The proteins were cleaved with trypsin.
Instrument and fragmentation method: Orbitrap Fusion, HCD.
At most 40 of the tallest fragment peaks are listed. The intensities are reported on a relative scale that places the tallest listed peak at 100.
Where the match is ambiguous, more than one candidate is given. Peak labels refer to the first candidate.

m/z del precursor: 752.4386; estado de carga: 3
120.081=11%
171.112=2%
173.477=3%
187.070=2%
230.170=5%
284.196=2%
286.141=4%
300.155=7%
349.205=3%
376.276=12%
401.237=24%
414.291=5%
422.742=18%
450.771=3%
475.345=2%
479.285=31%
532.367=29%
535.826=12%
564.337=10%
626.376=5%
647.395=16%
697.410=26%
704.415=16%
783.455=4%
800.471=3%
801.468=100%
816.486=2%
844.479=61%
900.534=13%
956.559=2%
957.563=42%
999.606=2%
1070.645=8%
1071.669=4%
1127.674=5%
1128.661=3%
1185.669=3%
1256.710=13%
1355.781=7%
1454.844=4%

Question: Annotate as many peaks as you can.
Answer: 376.276: y_1 | 475.345: y_2 | 532.367: y_3 | 647.395: y_4 | 704.415: y_5 | 801.468: y_6 | 401.237: y_6^2+ | 900.534: y_7 | 450.771: y_7^2+ | 999.606: y_8 | 1185.669: y_10 | 414.291: b_2 | 626.376: b_4 | 697.410: b_5 | 844.479: b_6 | 957.563: b_7 | 1070.645: b_8 | 1127.674: b_9 | 1256.710: b_10 | 1355.781: b_11 | 1454.844: b_12 | 816.486: a_6 | 171.112: LG internal | 187.070: DA internal | 284.196: LLG internal | 286.141: GEV internal | 300.155: LGE internal | 120.081: imm. F | 230.170: intact tag

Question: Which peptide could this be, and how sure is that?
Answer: [TMT6plex]-IAPDAFLLGEVVPGN[Deamidated]GVK[TMT6plex] (very high)

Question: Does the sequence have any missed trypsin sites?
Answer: Missed cleavages: none.

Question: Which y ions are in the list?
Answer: y1, y2, y3, y4, y5, y6, y7, y8 and y10.